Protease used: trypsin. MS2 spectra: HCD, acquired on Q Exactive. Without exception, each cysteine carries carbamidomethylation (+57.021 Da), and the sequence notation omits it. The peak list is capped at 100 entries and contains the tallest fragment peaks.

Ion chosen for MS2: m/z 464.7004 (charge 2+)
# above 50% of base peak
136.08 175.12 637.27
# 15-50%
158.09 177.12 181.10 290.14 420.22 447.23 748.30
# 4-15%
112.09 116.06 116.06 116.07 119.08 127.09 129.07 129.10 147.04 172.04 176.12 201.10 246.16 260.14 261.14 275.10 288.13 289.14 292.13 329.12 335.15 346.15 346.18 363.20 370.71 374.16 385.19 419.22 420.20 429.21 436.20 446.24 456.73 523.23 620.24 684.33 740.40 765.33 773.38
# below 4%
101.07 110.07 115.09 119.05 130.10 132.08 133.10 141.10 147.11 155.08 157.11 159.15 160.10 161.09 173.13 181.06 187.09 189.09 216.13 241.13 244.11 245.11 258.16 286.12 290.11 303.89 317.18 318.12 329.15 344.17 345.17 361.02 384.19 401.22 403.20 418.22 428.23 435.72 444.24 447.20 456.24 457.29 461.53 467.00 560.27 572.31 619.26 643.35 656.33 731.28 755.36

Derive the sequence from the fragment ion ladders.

Precursor neutral mass is 927.386 Da (m/z 464.7004, charge state 2+).

For the y series, read from the C-terminus and start from water plus a proton (19.018):
y1 175.12: +156.10 = R
y2 335.15: +160.03 = C(+57.02)
y3 436.20: +101.05 = T
y4 523.23: +87.03 = S
y5 637.27: +114.04 = N
y6 765.33: +128.06 = Q
Beyond the last y ion, up to the whole peptide (MH+): 163.06 = Y

Record: peptide YQNSTCR, matched; mass 927.387 Da, calculated.

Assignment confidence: 99%
Identified fragments:
- imm. Q, 101.07
- imm. R-NH3, 112.09
- imm. Y, 136.08
- y1-H2O, 157.11
- y1-NH3, 158.09
- int ST-CO, 161.09
- y1, 175.12
- int ST, 189.09
- b2-NH3, 275.10
- b2, 292.13
- y2-NH3, 318.12
- y2, 335.15
- y6-H2O(2+), 374.16
- y3, 436.20
- y4, 523.23
- y5-H2O, 619.26
- y5-NH3, 620.24
- y5, 637.27
- y6-NH3, 748.30
- y6, 765.33